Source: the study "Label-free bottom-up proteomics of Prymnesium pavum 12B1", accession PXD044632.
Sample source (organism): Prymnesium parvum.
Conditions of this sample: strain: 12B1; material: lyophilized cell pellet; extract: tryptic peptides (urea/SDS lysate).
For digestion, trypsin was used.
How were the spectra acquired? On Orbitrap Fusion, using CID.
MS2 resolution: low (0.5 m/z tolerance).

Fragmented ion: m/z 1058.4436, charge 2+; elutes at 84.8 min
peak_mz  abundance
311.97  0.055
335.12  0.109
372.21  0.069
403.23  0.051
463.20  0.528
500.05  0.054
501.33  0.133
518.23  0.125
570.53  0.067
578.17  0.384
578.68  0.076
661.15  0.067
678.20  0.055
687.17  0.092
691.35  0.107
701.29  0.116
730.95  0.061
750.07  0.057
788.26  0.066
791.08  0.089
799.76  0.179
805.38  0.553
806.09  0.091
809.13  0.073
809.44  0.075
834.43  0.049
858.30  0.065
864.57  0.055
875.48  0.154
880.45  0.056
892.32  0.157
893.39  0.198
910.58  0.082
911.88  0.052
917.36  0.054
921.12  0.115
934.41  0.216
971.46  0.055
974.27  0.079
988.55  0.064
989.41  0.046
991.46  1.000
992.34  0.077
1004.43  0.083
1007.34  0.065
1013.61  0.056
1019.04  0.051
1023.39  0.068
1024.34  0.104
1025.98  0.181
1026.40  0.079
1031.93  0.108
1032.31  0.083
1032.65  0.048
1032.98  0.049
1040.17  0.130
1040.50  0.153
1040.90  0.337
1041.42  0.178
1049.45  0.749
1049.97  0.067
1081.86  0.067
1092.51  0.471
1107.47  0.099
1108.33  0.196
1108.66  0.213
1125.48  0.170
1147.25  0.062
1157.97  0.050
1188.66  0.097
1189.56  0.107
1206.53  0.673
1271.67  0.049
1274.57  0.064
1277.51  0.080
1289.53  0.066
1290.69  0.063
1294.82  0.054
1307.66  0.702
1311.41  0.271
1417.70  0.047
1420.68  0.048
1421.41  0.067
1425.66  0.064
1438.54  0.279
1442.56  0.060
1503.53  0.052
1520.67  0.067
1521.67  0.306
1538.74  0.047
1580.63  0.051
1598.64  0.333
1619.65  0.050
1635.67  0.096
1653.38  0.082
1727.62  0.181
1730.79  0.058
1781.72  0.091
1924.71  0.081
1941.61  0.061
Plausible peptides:
- QFLEC(cam)MTNTGENLDQC(cam)R - 99%
Molecular formula: C84H134N26O32S3
Mass error: -4.4 ppm
Intensity explained: 68%
Bond coverage: 14 of 16
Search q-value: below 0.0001
Source protein: CHCH domain-containing protein (AB1Y20_008365, A0AB34IUC2)
Position in protein: 106-122
Taxon: Prymnesium parvum
Neutral mass: 2114.873 Da
Residues the ladder does not order: Q1-F2, C16-R17
Peaks accounted for:
* 335.12 = y2
* 372.21 = b3-17
* 463.20 = y3
* 501.33 = b4-17
* 518.23 = b4
* 578.17 = y4
* 661.15 = b5-17
* 678.20 = b5
* 691.35 = y5
* 788.26 = y6-17
* 799.76 = y13^2+
* 805.38 = y6
* 809.44 = b6
* 864.57 = y14^2+
* 892.32 = b7-18
* 893.39 = b7-17
* 910.58 = b7
* 917.36 = y7-17
* 921.12 = y15^2+
* 934.41 = y7
* 991.46 = y8
* 992.34 = y8 iso1
* 1007.34 = b8-17
* 1024.34 = b8
* 1049.45 = precursor-18^2+
* 1092.51 = y9
* 1107.47 = b9-18
* 1125.48 = b9
* 1189.56 = y10-17
* 1206.53 = y10
* 1289.53 = y11-18
* 1290.69 = y11-18 iso1
* 1307.66 = y11
* 1311.41 = b11
* 1420.68 = y12-18
* 1425.66 = b12
* 1438.54 = y12
* 1520.67 = b13-18
* 1521.67 = b13-17
* 1538.74 = b13
* 1580.63 = y13-18
* 1598.64 = y13
* 1635.67 = b14-18
* 1727.62 = y14
* 1781.72 = b15
* 1924.71 = b16-17